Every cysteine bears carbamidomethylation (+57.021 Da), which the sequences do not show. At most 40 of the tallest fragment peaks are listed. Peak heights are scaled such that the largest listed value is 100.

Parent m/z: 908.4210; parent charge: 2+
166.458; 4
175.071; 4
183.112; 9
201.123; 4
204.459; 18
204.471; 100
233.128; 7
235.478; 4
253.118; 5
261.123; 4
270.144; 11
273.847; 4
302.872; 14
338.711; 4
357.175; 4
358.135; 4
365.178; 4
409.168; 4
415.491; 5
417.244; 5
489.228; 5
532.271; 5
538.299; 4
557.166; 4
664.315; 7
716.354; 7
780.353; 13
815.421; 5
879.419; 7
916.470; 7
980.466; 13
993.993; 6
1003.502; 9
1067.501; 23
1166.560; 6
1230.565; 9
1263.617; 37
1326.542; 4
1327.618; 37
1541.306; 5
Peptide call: ISSSNPYSTVTM(ox)DELR
Conf.: confident, 99%
Also possible: none
Mods: oxidation on M12; Calculated monoisotopic mass: 1814.8356 Da; Precursor mass error: -4.5 ppm; Matched intensity: 52%; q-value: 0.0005; Observed mass: 1814.827 Da; Order not shown by the fragments: I1-S2, S3-N5, T11-M12, E14-R16
Fragment matches:
| m/z | ion |
|---|---|
| 183.112 | b2-H2O |
| 201.123 | b2 |
| 270.144 | b3-H2O |
| 357.175 | b4-H2O |
| 417.244 | y3 |
| 489.228 | b5 |
| 532.271 | y4 |
| 664.315 | y11^2 |
| 716.354 | y6-CH4SO |
| 780.353 | y6 |
| 815.421 | y7-CH4SO |
| 879.419 | y7 |
| 916.470 | y8-CH4SO |
| 980.466 | y8 |
| 1003.502 | y9-CH4SO |
| 1067.501 | y9 |
| 1166.560 | y10-CH4SO |
| 1230.565 | y10 |
| 1263.617 | y11-CH4SO |
| 1327.618 | y11 |

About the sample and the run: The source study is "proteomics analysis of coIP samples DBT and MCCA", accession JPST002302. Species: Mus musculus. Sample conditions: treatment: anti-DBT antibody pull-down. Proteolysis was carried out with trypsin. Measured on Q Exactive (HCD).